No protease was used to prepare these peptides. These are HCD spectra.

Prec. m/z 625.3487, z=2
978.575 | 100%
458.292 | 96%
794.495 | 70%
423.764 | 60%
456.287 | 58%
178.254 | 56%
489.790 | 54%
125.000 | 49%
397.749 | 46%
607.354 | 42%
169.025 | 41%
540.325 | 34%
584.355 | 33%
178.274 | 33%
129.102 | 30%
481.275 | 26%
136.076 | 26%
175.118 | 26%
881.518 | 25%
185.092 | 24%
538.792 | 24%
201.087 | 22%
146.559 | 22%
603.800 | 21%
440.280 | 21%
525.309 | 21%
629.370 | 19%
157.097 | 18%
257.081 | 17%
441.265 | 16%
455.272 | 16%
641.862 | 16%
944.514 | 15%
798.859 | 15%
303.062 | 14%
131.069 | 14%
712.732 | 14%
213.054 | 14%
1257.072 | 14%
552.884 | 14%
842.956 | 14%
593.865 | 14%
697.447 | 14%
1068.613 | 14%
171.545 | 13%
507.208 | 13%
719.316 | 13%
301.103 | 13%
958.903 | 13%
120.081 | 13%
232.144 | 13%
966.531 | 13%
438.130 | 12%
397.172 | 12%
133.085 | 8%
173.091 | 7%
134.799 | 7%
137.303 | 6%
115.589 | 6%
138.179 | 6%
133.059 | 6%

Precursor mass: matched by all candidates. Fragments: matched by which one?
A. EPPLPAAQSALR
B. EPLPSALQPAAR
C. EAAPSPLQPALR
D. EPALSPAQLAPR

Answer: C, EAAPSPLQPALR. Matched fragment ions of the b and y series: 1 for A, 1 for B, 12 for C and 3 for D.

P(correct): 99%
Peak labels: 173.09 (a2+) | 175.12 (y1+) | 201.09 (b2+) | 397.75 (y7++) | 441.27 (y8++) | 456.29 (y4+) | 481.28 (y9-NH3++) | 489.79 (y9++) | 525.31 (y10++) | 584.36 (y5+) | 697.45 (y6+) | 794.50 (y7+) | 881.52 (y8+) | 978.58 (y9+)